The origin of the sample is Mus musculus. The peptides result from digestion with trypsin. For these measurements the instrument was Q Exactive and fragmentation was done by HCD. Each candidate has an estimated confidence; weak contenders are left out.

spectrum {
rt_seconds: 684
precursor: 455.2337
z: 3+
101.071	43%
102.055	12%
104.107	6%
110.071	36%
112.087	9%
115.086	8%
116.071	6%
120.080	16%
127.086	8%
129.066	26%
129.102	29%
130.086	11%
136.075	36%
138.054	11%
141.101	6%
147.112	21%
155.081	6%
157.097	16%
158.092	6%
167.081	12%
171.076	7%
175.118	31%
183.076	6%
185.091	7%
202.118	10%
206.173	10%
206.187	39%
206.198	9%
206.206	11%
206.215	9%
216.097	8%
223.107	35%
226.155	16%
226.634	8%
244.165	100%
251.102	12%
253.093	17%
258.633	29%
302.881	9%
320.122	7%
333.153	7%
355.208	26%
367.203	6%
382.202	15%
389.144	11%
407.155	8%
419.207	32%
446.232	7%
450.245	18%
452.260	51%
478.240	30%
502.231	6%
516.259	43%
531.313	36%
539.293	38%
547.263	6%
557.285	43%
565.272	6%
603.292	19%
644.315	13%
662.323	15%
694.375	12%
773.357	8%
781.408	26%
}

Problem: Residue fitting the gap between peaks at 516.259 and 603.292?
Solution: It works out to 87.033, which fits serine (S) (residue mass 87.032).

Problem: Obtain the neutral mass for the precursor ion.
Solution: A neutral mass of 1362.679 Da follows from (m/z − 1.00728) × 3.

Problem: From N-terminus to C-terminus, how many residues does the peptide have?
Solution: A total of 13 residues.

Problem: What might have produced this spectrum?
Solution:
1. GPSHVPSVSPPM[Oxidation]R, strong

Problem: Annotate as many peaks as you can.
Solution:
imm H 110.071
imm R-NH3 112.087
a2 127.086
b2 155.081
y1-NH3 158.092
y1 175.118
y4-CH4SO²⁺ 226.634
y4²⁺ 258.633
y3-CH4SO 355.208
y3 419.207
a5 450.245
y4-CH4SO 452.260
b5 478.240
y4 516.259
y5-CH4SO 539.293
b6-H2O 557.285
y5 603.292
b7-H2O 644.315
b7 662.323

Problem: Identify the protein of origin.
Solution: Basement membrane-specific heparan sulfate proteoglycan core protein (Hspg2, E9PZ16), residues 2619 to 2631.